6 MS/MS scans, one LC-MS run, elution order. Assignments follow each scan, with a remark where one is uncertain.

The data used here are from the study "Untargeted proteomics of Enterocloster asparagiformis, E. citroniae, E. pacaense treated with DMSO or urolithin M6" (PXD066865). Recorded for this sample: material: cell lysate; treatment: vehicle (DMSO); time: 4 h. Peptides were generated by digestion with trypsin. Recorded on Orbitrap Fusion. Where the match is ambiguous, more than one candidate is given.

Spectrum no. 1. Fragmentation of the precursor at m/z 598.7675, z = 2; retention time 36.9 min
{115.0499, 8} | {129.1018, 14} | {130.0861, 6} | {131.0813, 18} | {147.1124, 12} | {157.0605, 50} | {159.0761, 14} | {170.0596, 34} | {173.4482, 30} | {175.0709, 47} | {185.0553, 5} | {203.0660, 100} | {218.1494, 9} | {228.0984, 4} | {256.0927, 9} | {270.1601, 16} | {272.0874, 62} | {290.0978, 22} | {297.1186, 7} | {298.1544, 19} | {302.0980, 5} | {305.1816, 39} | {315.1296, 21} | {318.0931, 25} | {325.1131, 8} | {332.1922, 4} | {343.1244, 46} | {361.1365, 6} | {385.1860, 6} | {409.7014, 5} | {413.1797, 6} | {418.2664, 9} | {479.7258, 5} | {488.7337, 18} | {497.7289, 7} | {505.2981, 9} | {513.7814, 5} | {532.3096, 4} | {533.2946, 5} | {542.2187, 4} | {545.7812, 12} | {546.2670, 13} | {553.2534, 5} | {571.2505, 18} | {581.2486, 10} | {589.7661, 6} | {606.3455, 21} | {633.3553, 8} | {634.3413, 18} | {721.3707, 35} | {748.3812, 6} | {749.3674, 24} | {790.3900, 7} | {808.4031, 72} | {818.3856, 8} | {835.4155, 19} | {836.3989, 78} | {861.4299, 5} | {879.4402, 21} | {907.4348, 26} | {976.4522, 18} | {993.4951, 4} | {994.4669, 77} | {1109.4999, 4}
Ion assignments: 147.1124 -> y1 +K, 218.1494 -> y2 +A, 305.1816 -> y3 +S, 418.2664 -> y4 +I, 533.2946 -> y5 +S[+27.9949], 634.3413 -> y6 +T, 749.3674 -> y7 +D, 836.3989 -> y8 +S, 907.4348 -> y9 +A, 994.4669 -> y10 +S, 1109.4999 -> y11 +D, 203.0660 -> b2 +SD, 290.0978 -> b3 +S, 361.1365 -> b4 +A, 129.1018 -> y1-18, 130.0861 -> y1-17, 818.3856 -> y8-18, 409.7014 -> y8-18^2+, 976.4522 -> y10-18, 488.7337 -> y10-18^2+, 185.0553 -> b2-18, 272.0874 -> b3-18, 343.1244 -> b4-18, 175.0709 -> a2, 589.7661 -> prec-18^2+, 131.0813 -> internal-SA-28, 159.0761 -> internal-SA
Best hit: SDSASDTS[+27.9949]ISAK
Certainty: 0.35
Other possibilities: SDSAS[+27.9949]DTSISAK (0.35); SDSASDT[+27.9949]SISAK (0.15)
Same sequence; the site is what is uncertain.
Source protein: Cell wall-binding repeat protein (CLOSTASPAR_06705, C0DBP8); Location: 78-89

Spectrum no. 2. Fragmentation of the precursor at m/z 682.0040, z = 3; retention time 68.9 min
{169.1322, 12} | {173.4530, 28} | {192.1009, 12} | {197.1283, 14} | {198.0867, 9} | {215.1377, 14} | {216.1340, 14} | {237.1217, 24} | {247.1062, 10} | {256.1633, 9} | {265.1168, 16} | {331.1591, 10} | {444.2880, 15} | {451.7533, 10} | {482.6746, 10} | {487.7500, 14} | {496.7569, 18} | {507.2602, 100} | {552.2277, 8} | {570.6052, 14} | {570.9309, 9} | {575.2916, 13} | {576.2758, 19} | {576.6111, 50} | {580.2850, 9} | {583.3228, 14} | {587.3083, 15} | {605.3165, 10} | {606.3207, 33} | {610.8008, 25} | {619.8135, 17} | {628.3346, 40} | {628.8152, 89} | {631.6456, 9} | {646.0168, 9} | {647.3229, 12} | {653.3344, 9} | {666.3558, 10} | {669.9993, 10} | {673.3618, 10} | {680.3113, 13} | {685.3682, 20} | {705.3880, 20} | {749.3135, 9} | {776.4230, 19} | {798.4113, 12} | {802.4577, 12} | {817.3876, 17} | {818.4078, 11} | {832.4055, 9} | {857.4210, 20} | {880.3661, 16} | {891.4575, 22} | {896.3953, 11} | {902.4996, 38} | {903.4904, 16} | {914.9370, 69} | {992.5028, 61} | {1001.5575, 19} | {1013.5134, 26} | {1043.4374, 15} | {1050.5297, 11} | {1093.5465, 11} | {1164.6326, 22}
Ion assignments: 444.2880 -> y4, 902.4996 -> y8, 451.7533 -> y8^2+, 1001.5575 -> y9 +V, 1164.6326 -> y10 +Y, 857.4210 -> y15^2+, 914.9370 -> y16^2+ +D, 216.1340 -> b2 +SK, 331.1591 -> b3 +D, 880.3661 -> b8, 1043.4374 -> b9 +Y
Best hit: SKDGS[+27.9949]DYVYVTDNKGVIR
Certainty: 0.35
Other possibilities: -

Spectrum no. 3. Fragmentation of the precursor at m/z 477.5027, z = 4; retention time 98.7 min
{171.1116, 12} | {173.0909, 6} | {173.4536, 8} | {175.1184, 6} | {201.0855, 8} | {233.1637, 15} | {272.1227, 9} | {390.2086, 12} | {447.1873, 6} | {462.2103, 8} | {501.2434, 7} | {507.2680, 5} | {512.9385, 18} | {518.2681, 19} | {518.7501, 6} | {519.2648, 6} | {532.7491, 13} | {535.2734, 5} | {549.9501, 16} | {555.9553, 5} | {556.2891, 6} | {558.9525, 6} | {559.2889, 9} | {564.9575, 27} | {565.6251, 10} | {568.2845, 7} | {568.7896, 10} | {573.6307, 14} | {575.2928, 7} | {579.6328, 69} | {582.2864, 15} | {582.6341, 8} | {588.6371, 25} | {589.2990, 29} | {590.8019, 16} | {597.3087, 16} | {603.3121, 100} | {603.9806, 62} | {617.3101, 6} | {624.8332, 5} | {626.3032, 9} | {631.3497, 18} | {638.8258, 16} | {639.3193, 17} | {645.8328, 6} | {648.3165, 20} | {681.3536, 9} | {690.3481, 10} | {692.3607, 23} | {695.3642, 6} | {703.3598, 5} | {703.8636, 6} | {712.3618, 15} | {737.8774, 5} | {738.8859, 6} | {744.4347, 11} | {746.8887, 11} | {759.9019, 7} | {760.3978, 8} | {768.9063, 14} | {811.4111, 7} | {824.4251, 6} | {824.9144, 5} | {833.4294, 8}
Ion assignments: 175.1184 -> y1 +R, 390.2086 -> y3 +NT, 518.2681 -> y4 +Q, 631.3497 -> y5 +L, 744.4347 -> y6 +L, 590.8019 -> y10^2+, 648.3165 -> y11^2+ +D, 712.3618 -> y12^2+ +K, 768.9063 -> y13^2+ +L, 512.9385 -> y13^3+, 833.4294 -> y14^2+ +E, 555.9553 -> y14^3+, 579.6328 -> y15^3+ +A, 603.3121 -> y16^3+ +A, 171.1116 -> b2 +VA, 582.2864 -> b11^2+, 638.8258 -> b12^2+ +L, 695.3642 -> b13^2+ +L, 501.2434 -> y4-17, 703.3598 -> y12-18^2+, 759.9019 -> y13-18^2+, 760.3978 -> y13-17^2+, 824.4251 -> y14-18^2+, 824.9144 -> y14-17^2+, 173.0909 -> internal-AE-28, 201.0855 -> internal-AE, 272.1227 -> internal-AAE, 556.2891 -> y14^3+ 13C, 703.8636 -> y12-18^2+ 13C
Best hit: VAAELKDGEVLLLQNTR with a calcium ion in place of two protons (+37.947 Da) (unlocalised)
Certainty: 0.90
Other possibilities: -

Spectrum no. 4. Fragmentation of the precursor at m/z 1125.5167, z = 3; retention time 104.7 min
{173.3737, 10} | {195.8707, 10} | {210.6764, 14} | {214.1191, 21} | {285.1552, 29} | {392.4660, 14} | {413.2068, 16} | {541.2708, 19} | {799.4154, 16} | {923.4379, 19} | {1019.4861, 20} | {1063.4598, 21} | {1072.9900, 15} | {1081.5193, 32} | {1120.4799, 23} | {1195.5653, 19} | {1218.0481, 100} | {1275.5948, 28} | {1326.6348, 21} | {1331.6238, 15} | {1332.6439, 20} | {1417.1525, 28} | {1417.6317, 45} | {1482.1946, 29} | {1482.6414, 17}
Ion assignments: 1081.5193 -> y10, 541.2708 -> y10^2+, 1326.6348 -> y13 +GST, 1218.0481 -> y23^2+, 1331.6238 -> y25^2+ +NL, 1417.1525 -> y27^2+ +GN, 214.1191 -> b2 +VN, 285.1552 -> b3 +A, 413.2068 -> b4 +Q, 923.4379 -> b9-17, 1019.4861 -> b10-18
Best hit: VNAQEGNNLPVSAFVDYS[+27.9949]DGSTPSGSSAYEKR
Certainty: 0.20
Other possibilities: VNAQEGNNLPVS[+27.9949]AFVDYSDGSTPSGSSAYEKR (0.15)
Same sequence; the site is what is uncertain.

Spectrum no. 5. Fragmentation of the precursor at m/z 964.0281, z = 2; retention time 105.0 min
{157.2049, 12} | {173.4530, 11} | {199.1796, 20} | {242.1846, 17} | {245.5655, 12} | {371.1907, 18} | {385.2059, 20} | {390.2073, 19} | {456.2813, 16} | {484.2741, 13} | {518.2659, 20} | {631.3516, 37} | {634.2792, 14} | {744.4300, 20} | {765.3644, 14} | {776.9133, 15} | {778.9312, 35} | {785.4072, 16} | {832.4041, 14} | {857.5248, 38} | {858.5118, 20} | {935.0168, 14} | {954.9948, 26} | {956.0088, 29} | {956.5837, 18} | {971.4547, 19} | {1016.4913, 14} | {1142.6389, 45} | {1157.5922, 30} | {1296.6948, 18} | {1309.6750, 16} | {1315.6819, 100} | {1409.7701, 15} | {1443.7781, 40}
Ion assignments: no assignments
Best hit: none found

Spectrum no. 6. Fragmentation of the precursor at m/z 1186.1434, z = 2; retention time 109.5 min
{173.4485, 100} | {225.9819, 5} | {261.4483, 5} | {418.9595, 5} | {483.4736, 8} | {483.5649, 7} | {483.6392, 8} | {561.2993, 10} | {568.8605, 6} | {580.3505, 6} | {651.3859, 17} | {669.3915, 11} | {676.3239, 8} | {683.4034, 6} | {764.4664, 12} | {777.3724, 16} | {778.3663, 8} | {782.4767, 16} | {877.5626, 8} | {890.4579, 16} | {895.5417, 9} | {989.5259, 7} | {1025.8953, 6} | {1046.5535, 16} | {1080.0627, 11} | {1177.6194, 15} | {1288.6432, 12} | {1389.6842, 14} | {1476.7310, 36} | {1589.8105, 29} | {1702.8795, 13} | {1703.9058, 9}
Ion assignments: 561.2993 -> y4, 676.3239 -> y5 +D, 777.3724 -> y6 +T, 890.4579 -> y7 +I, 989.5259 -> y8 +V, 1046.5535 -> y9 +G, 1288.6432 -> y11 +NQ, 1389.6842 -> y12 +T, 1476.7310 -> y13 +S, 1589.8105 -> y14 +I, 1702.8795 -> y15 +I, 1080.0627 -> y21^2+, 669.3915 -> b8, 782.4767 -> b9 +I, 580.3505 -> b7-18, 651.3859 -> b8-18, 764.4664 -> b9-18, 1177.6194 -> prec-17^2+
Best hit: VLGGLGTAIISTNQGVITDK[+58.0055]EAR
Certainty: 0.70
Other possibilities: -